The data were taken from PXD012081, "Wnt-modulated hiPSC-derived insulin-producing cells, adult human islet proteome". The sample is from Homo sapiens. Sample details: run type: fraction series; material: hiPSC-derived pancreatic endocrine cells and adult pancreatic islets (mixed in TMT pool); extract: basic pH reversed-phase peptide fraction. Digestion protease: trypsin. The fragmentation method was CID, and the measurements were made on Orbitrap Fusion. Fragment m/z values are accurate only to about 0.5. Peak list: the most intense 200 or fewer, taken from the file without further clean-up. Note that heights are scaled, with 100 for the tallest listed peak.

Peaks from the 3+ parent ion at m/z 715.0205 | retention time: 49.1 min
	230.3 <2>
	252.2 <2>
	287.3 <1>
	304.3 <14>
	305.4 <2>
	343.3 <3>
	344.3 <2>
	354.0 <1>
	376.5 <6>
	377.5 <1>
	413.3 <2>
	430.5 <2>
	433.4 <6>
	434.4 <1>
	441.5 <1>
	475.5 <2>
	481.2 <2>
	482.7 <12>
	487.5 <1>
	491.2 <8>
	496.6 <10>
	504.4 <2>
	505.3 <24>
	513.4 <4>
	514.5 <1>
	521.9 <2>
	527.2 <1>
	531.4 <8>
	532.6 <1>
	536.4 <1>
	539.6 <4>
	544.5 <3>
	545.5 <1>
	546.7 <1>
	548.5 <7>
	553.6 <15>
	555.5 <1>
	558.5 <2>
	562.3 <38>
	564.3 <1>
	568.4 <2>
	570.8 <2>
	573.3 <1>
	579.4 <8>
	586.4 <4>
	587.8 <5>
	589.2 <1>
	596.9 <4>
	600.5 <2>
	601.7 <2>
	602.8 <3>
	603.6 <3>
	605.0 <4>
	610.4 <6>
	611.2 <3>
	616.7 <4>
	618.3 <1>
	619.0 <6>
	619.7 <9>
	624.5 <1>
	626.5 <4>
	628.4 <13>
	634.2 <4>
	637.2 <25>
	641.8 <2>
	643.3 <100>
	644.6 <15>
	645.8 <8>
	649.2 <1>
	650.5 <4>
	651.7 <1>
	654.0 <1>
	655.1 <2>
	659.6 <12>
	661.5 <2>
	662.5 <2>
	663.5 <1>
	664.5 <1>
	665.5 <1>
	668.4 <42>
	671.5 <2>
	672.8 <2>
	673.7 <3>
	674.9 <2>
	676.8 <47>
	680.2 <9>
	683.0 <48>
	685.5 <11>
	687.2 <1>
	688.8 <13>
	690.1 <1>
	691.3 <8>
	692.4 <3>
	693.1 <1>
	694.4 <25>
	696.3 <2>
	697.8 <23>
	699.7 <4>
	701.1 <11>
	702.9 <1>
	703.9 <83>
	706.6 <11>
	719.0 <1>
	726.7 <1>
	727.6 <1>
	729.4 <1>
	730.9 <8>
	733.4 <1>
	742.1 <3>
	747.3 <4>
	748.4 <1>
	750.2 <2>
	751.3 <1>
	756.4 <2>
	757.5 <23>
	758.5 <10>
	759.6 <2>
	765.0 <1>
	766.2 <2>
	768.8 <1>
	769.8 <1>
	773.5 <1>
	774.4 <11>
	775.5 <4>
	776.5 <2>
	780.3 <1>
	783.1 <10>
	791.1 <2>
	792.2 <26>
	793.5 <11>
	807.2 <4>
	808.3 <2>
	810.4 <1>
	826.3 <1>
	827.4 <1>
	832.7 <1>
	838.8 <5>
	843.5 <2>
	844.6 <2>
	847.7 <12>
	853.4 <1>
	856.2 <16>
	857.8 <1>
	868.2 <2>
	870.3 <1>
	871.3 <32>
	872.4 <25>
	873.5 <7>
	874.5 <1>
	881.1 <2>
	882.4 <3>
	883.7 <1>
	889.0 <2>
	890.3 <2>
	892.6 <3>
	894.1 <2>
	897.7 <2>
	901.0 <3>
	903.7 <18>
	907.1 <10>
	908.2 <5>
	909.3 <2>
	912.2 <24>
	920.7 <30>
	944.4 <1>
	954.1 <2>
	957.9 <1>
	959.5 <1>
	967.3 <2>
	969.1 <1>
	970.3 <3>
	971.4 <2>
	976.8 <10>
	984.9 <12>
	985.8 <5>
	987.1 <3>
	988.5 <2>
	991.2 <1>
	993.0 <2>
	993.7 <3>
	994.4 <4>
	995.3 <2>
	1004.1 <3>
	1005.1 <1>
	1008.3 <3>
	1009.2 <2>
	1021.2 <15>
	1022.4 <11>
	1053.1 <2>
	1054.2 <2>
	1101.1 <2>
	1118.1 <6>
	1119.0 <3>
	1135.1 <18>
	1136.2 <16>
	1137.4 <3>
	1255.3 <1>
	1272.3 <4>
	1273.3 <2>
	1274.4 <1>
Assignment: [TMT6plex]-LSTLLNHNNDTEEEER (confidence 99%)
PTMs: a TMT 6/10/11-plex tag on the N-terminus
Chemical formula: C85[13C]4H144N25[15N]O35
Calculated monoisotopic mass: 2142.0392 Da
Share of listed intensity explained: 24%
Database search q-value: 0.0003
From protein: Nipped-B-like protein (NIPBL, Q6KC79)
Residues: 1279-1294
Order not shown by the fragments: S2-T3, H7-N8
Fragment matches:
676.8 b10²⁺
562.3 y4 or b8²⁺
871.3 b6
920.7 b14²⁺
792.2 y6
637.2 y10²⁺
757.5 b5
856.2 b13²⁺
1021.2 y8
984.9 b15²⁺
758.5 b5 M+1
907.1 y7
531.4 b3
691.3 y5
908.2 y7 M+1
1272.3 y10
692.4 y5 M+1
343.3 b1
901.0 y15²⁺
1273.3 y10 M+1
532.6 b3 M+1